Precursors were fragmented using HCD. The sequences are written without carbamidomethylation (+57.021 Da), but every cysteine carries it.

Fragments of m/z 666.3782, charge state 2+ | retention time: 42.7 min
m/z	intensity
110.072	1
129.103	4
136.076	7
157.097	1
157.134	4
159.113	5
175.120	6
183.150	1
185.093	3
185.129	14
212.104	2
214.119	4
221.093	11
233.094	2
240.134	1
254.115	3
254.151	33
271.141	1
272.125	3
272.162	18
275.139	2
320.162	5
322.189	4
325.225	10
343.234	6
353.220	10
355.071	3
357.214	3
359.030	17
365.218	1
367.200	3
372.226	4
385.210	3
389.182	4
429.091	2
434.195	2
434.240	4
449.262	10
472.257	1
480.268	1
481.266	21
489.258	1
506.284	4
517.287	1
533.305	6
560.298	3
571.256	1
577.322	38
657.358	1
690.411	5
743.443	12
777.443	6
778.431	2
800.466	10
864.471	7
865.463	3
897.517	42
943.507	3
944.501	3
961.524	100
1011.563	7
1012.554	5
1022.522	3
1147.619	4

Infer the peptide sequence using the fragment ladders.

Precursor (2+) at m/z 666.3782: neutral mass 1330.742 Da.

y-ion ladder, read starting at the C-terminus, from H2O plus a proton (19.018):
y1 175.120: +156.102 = R
y? 480.268: +305.148 = a gap, left open
y? 577.322: +97.054 = P
y? 690.411: +113.089 = L/I
y? 777.443: +87.032 = S
y? 864.471: +87.028 = S
y? 961.524: +97.053 = P
y? 1147.619: +186.095 = a mass that would fit W, or S + V
From the end of the y ladder to the whole peptide (MH+): 184.13 = a mass that would fit A + L/I

b series | from N-terminus | start H+ (1.007):
b2 185.129: +184.122 = a mass that would fit A + L/I
b3 272.162: +87.033 = S

From b 272.162, y 961.524 and the neutral mass: 99.07 = V

These singly charged ions give only part of the sequence: (184.122 Da)SVPSSLP(305.148 Da)R. I and L are not distinguished.

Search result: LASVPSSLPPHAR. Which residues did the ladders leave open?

184.122: LA, 184.121 by calculation
305.148: PHA, 305.149 by calculation
The peptide's calculated mass is 1330.736 Da.

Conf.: very strong, 99%
Ion assignments: 961.52 y9, 577.32 y5, 254.15 b3-H2O, 481.27 y9++, 272.16 b3, 185.13 b2, 353.22 b4-H2O, 864.47 y8, 777.44 y7, 175.12 y1, 690.41 y6, 157.13 a2, 1147.62 y11, 944.50 y9-NH3, 560.30 y5-NH3, 943.51 y9-H2O, 272.13 internal PSS, 254.12 internal PSS-H2O, 185.09 internal PS, 385.21 internal PSSL, 480.27 y4, 110.07 imm. H, 157.10 internal PS-CO, 472.26 y9-H2O++